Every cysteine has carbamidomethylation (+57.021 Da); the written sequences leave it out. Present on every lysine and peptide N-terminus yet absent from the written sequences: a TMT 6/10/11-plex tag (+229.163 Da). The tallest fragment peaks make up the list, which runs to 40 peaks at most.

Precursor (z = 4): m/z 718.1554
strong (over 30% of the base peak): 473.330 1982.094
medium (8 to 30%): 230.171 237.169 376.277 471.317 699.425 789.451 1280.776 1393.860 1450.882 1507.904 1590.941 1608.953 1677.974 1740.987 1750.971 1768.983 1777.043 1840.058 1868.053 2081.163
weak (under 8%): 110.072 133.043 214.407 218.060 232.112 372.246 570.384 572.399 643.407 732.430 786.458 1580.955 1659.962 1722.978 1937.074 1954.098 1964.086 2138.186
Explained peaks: 376.277 y(1) +K, 473.330 y(2) +P, 237.169 y(2) 2+, 572.399 y(3) +V, 732.430 y(4) +C, 789.451 y(5) +G, 372.246 b(2) +AA, 471.317 b(3) +V, 570.384 b(4) +V, 699.425 b(5) +E, 786.458 b(6) +S, 1280.776 b(8) +HK, 1393.860 b(9) +L, 1450.882 b(10) +G, 1507.904 b(11) +G, 1608.953 b(12) +T, 1768.983 b(13) +C, 1868.053 b(14) +V, 1982.094 b(15) +N, 2081.163 b(16) +V, 2138.186 b(17) +G, 1590.941 b(12)-H2O, 1750.971 b(13)-H2O, 1964.086 b(15)-H2O, 1580.955 a(12), 1740.987 a(13), 1840.058 a(14), 1954.098 a(15), 218.060 int(GC), 110.072 imm. H, 133.043 imm. C(cam), 230.171 whole tag
Match: AAVVESHKLGGTCVNVGCVPK
ID confidence: 0.99
PTMs: only the fixed ones
Monoisotopic mass: 2868.5922 Da
Mass error: +0.1 ppm
Explained intensity: 90%
Bond coverage: 18 of 20
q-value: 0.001
Source protein: Glutathione reductase, mitochondrial (GSR, P00390)
Location: 90-110
Neutral mass: 2868.592 Da

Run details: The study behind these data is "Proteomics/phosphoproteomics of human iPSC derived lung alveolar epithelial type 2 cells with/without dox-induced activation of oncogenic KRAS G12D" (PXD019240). Sample origin: Homo sapiens. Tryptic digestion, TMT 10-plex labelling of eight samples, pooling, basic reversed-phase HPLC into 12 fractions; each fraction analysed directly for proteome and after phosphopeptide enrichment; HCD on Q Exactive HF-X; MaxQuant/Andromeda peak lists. Proteolytic enzyme: trypsin. MS instrument: Q Exactive HF-X. Fragment m/z values are singly charged equivalents where a charge could be assigned, and as recorded otherwise.